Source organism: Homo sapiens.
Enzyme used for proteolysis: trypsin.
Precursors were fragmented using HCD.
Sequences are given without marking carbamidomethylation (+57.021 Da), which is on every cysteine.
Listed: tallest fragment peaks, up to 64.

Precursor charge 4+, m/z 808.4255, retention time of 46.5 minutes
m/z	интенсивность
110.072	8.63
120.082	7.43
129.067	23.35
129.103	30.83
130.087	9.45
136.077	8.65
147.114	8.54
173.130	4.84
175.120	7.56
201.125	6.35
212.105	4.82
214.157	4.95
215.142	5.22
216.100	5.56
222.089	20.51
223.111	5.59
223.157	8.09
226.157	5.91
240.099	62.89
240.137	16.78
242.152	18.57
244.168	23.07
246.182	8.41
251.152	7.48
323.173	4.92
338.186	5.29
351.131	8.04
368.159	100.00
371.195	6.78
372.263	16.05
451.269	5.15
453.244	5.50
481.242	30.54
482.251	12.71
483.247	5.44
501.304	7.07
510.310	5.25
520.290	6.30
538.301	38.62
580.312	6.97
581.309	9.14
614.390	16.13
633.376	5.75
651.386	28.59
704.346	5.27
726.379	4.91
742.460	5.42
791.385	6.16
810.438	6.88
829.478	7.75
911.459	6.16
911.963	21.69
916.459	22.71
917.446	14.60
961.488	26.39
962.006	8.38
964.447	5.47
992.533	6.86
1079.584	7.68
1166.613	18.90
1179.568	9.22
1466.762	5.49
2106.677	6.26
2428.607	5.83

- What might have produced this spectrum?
  #1 ISTVHIPDDQKTEFPAATLSSYSQIEKPK	99%

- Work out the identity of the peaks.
  Imm-H = 110.072 | Imm-F = 120.082 | y1-18 = 129.103 | y1-17 = 130.087 | Imm-Y = 136.077 | y1 = 147.114 | a2 = 173.130 | b2 = 201.125 | y2-18 = 226.157 | PAA internal = 240.137 | y4-18^2 = 242.152 | y2 = 244.168 | y4^2 = 251.152 | TVH internal = 338.186 | QIE internal = 371.195 | y3 = 372.263 | TVHI internal = 451.269 | y4 = 501.304 | a5 = 510.310 | b5-18 = 520.290 | b5 = 538.301 | y5 = 614.390 | b6-18 = 633.376 | b6 = 651.386 | y13^2 = 726.379 | y6 = 742.460 | y15^2 = 810.438 | y7 = 829.478 | b17-17^2 = 917.446 | y8 = 992.533 | y9 = 1079.584 | y10 = 1166.613

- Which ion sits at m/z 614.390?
  Identity of m/z 614.390: y5 - the last 5 residues (IEKPK), charge 1+.

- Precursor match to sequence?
  The theoretical m/z is 808.4199, which gives an error of +6.9 ppm.

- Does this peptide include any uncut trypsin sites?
  Missed sites: 1, after K11.